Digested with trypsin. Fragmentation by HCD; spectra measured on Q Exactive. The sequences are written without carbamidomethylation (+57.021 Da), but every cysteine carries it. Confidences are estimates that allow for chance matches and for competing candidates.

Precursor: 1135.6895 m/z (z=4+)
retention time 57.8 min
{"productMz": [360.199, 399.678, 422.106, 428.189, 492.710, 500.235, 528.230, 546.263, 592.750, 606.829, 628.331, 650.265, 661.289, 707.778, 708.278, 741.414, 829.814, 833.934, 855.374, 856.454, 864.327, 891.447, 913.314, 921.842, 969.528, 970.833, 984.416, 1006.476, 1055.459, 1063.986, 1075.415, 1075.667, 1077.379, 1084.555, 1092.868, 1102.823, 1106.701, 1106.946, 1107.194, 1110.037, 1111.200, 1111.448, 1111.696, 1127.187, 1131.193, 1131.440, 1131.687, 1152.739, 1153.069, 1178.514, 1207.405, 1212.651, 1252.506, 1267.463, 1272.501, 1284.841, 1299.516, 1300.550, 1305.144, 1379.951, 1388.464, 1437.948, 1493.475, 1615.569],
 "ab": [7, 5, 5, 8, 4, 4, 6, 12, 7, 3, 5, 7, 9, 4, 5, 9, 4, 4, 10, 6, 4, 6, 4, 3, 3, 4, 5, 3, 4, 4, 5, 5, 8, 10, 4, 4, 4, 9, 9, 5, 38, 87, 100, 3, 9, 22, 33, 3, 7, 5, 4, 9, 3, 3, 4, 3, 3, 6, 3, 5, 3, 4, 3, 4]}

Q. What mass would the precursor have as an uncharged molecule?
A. Using (m/z − 1.00728) × 4, the mass is 4538.729 Da.

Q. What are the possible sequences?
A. LEEQKIDLDKPEVEDDDDNDEDDS(+79.97)EDDDEAEGHDGEAGGR
ID confidence: confident

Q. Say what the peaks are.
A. 360.199: y4; 399.678: y8^2; 428.189: y9^2; 492.710: y10^2; 500.235: b4; 528.230: y11^2; 546.263: y6; 592.750: y12^2; 606.829: b10^2; 628.331: b5; 650.265: y13^2; 661.289: y7; 707.778: y14^2; 708.278: y14^2 13C; 741.414: b6; 829.814: y16^2; 833.934: b14^2; 855.374: y9; 856.454: b7; 864.327: y17-98^2; 891.447: b15^2; 913.314: y17^2; 921.842: y18-98^2; 969.528: b8; 970.833: y18^2; 984.416: y10; 1006.476: b17^2; 1055.459: y11; 1063.986: b18^2; 1084.555: b9; 1092.868: y20^2; 1110.037: y30^3; 1111.200: p-98^4; 1111.448: p-98^4 13C; 1111.696: p-98^4 13C2; 1131.193: p-18^4; 1131.440: p-17^4; 1131.687: p-17^4 13C; 1152.739: y31^3; 1153.069: y31^3 13C; 1178.514: b20^2; 1207.405: y22^2; 1212.651: b10; 1299.516: y13; 1300.550: b22^2; 1379.951: y25^2; 1388.464: y26-98^2; 1493.475: y27-17^2; 1615.569: y30-98^2